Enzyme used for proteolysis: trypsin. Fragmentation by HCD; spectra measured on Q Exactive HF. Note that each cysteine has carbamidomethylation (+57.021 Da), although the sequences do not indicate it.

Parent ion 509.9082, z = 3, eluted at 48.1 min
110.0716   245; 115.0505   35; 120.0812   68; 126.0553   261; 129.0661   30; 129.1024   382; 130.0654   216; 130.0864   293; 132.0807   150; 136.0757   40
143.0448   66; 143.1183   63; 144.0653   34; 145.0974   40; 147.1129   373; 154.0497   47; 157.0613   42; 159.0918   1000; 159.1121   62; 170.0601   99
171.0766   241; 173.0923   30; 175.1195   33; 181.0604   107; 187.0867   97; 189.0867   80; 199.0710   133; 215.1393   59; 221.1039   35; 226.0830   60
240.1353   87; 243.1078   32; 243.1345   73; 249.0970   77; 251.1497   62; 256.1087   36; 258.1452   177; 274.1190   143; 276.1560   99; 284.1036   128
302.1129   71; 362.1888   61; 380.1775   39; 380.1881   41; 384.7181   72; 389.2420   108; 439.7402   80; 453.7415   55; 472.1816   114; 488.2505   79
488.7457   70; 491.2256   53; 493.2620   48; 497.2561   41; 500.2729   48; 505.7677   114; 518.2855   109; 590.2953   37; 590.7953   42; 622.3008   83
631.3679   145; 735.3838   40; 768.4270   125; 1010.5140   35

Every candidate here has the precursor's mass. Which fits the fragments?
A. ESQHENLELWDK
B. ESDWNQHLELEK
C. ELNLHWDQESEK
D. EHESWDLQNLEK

B; ESDWNQHLELEK. The number of matched b and y ions is 1 for A, 8 for B, 3 for C and 3 for D.

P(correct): 99%
Fragment annotation:
110.0716,immonium H
129.1024,y1-18
130.0864,y1-17
147.1129,y1
159.0918,immonium W
189.0867,a2
199.0710,b2-18
215.1393,internal LE-28
243.1078,internal NQ
243.1345,internal LE
251.1497,internal HL
258.1452,y2-18
274.1190,internal DW-28
276.1560,y2
302.1129,internal DW
384.7181,y6^2
389.2420,y3
439.7402,y7-18^2
497.2561,y8-17^2
500.2729,y4-18
505.7677,y8^2
518.2855,y4
590.2953,y9-17^2
590.7953,y9-17^2 M+1
631.3679,y5
768.4270,y6